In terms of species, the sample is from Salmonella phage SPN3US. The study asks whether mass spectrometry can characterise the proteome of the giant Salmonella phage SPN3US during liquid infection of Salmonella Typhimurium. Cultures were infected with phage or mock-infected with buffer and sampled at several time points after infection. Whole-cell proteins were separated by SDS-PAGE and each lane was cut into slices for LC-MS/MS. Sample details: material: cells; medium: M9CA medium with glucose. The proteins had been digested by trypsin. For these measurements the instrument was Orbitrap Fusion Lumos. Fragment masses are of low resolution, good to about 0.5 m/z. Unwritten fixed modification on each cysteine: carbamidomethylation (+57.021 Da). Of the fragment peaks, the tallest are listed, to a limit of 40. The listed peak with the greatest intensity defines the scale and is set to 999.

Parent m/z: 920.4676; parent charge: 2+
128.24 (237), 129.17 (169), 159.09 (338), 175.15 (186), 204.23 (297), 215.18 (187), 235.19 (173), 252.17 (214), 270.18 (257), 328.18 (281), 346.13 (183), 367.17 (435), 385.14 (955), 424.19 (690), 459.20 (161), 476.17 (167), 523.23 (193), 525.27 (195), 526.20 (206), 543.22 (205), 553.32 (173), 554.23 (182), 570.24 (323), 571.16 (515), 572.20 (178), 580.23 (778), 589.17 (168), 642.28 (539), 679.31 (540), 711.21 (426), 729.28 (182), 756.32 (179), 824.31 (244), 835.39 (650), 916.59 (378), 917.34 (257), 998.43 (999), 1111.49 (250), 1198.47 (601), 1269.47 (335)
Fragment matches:
- 159.09: Imm-W
- 252.17: b2-H2O
- 270.18: b2
- 367.17: y3
- 385.14: b3
- 424.19: y4
- 523.23: y5
- 543.22: a4
- 554.23: b4-NH3
- 571.16: b4
- 572.20: b4 iso1
- 580.23: y6
- 642.28: b5
- 679.31: y7
- 711.21: b6-H2O
- 729.28: b6
- 824.31: b7-H2O
- 835.39: y9
- 998.43: y10
- 1111.49: y11
- 1198.47: y12
- 1269.47: y13
Proposed peptide: (+42.01)-LNDWASIYGVVGVGYGK, 85%
Modified residues: acetylation on the N-terminus; Formula: C86H126N20O25; Monoisotopic mass: 1838.9203 Da; Mass error: +0.2 ppm; Matched intensity: 71%; Bond coverage: 12 of 16; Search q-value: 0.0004; Observed mass: 1838.921 Da; Order not fixed by the main ion series: L1-N2, G9-V10, Y15-K17